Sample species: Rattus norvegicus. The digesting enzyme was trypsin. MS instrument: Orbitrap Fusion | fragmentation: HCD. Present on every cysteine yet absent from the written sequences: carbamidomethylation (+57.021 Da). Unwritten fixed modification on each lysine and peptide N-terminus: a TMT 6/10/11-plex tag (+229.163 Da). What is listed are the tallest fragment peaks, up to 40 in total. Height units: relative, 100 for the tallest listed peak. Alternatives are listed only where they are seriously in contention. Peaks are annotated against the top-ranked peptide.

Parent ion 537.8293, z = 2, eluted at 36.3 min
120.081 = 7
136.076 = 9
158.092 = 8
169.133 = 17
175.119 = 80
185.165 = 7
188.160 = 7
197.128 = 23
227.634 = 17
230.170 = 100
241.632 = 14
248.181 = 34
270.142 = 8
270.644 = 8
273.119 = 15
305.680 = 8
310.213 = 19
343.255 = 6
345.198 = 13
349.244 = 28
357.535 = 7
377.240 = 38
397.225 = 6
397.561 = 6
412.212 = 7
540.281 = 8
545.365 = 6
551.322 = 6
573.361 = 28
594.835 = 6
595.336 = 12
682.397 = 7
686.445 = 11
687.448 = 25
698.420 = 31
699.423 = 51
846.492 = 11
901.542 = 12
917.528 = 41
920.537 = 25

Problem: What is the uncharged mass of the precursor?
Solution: 1073.644 Da, the result of (m/z minus 1.00728) times 2.

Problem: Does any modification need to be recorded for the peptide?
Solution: No modifications to list.

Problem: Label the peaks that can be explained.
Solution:
* 175.12 = y1 +R
* 698.42 = y6
* 377.24 = b1 +F
* 573.36 = b3 +PV
* 686.45 = b4 +I
* 158.09 = y1-NH3
* 273.12 = y2-NH3
* 349.24 = a1
* 545.37 = a3
* 310.21 = internal PVI
* 120.08 = imm. F
* 230.17 = intact tag

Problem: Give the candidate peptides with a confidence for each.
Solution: FPVIVDR
Estimated confidence: 0.95
Close rivals: n/a

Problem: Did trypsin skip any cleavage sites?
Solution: There are none.

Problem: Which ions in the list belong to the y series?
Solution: y1 and y6.

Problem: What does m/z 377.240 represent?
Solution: The peak at m/z 377.240 comes from b1, that is, the first residue (F), charge 1+.

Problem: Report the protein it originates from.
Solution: UMP-CMP kinase 2, mitochondrial (Cmpk2, D3ZC63), residues 325 to 331.